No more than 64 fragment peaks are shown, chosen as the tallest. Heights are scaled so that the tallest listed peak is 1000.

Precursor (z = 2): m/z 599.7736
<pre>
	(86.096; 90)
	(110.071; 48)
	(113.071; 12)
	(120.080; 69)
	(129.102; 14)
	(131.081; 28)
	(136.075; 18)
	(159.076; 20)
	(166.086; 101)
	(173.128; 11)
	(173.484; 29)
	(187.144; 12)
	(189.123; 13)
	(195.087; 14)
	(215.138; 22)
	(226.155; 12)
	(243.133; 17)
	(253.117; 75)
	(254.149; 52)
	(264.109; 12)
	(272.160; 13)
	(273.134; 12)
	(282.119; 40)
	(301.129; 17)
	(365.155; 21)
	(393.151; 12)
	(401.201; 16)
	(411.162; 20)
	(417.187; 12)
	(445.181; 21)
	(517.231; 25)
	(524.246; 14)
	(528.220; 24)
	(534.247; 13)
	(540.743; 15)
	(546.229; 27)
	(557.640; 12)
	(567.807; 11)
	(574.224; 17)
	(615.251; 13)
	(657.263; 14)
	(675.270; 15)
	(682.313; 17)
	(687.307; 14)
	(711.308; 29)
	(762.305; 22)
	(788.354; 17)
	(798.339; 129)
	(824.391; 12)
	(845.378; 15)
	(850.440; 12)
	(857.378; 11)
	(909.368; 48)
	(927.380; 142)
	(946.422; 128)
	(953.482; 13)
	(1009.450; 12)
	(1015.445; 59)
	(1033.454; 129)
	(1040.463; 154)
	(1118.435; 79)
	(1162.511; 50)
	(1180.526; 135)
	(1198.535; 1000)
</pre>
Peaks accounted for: y1 +F (166.09); y2 +S (253.12); y4 +YT (517.23); y6 +GH (711.31); y7 +S (798.34); y8 +E (927.38); y9 +L (1040.46); b2 +GT (159.08); b3 +L (272.16); b4 +E (401.20); b7 +SGH (682.31); b8 +Y (845.38); b9 +T (946.42); b10 +S (1033.45); y8-18 (909.37); b3-18 (254.15); b10-18 (1015.45); a2 (131.08); p (1198.54); internal TL-28 (187.14); internal GH (195.09); internal TL (215.14); internal LE (243.13); internal SGH-18 (264.11); internal HY-28 (273.13); internal SGH (282.12); internal HY (301.13); internal ESGH (411.16); internal SGHY (445.18); imm(L/I) (86.10); imm(H) (110.07); imm(F) (120.08); imm(Y) (136.08)
Top hit: GTLESGHYTSF [0.99]
Calculated mass: 1197.5302 Da
Intensity explained: 79%
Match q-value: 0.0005
Residues whose order the peaks leave open: G1-T2, G6-H7

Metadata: Organism(s): Homo sapiens. Experimental condition: run type: fraction series; strain: SK-N-MC expressing HLA-A*02:01; material: cells; health: Ewing sarcoma; treatment: untreated; extract: HLA class I peptides (bb7.2 immunoprecipitation); fraction: 8. These are peptides measured without any protease digest. The mass spectrometer used for acquisition was Orbitrap Fusion.